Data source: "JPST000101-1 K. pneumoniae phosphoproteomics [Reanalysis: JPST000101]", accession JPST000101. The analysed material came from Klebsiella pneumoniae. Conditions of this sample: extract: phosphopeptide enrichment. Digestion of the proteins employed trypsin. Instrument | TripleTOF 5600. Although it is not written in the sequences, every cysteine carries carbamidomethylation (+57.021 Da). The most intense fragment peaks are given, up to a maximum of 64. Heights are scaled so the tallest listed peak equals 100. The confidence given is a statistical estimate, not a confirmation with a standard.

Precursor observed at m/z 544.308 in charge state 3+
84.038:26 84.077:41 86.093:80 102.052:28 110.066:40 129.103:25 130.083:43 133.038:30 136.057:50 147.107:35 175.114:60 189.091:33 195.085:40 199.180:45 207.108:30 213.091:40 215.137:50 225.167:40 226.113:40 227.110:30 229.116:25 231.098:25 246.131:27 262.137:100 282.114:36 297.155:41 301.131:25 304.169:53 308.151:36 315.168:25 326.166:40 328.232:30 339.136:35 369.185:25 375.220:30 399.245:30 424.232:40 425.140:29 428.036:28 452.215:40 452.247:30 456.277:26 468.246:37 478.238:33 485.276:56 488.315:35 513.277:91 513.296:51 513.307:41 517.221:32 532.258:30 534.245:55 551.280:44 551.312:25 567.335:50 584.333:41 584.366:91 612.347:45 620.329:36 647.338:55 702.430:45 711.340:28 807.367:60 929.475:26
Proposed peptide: RIEGGVSTETLLIDK
Assignment confidence: 90%
Chemical formula: C70H123N19O25; Calculated monoisotopic mass: 1629.8938 Da; Protein: Catalase-peroxidase (katG, A6T9H9)
Fragment assignments:
84.038 26 ?
84.077 41 ?
86.093 80 ?
102.052 28 ?
110.066 40 ?
129.103 25 y1-H2O
130.083 43 ?
133.038 30 ?
136.057 50 ?
147.107 35 ?
175.114 60 ?
189.091 33 ?
195.085 40 ?
199.180 45 ?
207.108 30 ?
213.091 40 ?
215.137 50 ?
225.167 40 ?
226.113 40 ?
227.110 30 ?
229.116 25 ?
231.098 25 ?
246.131 27 ?
262.137 100 y2
282.114 36 ?
297.155 41 ?
301.131 25 ?
304.169 53 ?
308.151 36 ?
315.168 25 ?
326.166 40 ?
328.232 30 ?
339.136 35 ?
369.185 25 ?
375.220 30 y3
399.245 30 ?
424.232 40 ?
425.140 29 ?
428.036 28 ?
452.215 40 ?
452.247 30 ?
456.277 26 ?
468.246 37 ?
478.238 33 ?
485.276 56 ?
488.315 35 y4
513.277 91 b5
513.296 51 ?
513.307 41 ?
517.221 32 ?
532.258 30 ?
534.245 55 ?
551.280 44 ?
551.312 25 y10-NH3 2+
567.335 50 ?
584.333 41 ?
584.366 91 y5-NH3
612.347 45 b6
620.329 36 b12-NH3 2+
647.338 55 ?
702.430 45 y6
711.340 28 ?
807.367 60 ?
929.475 26 b9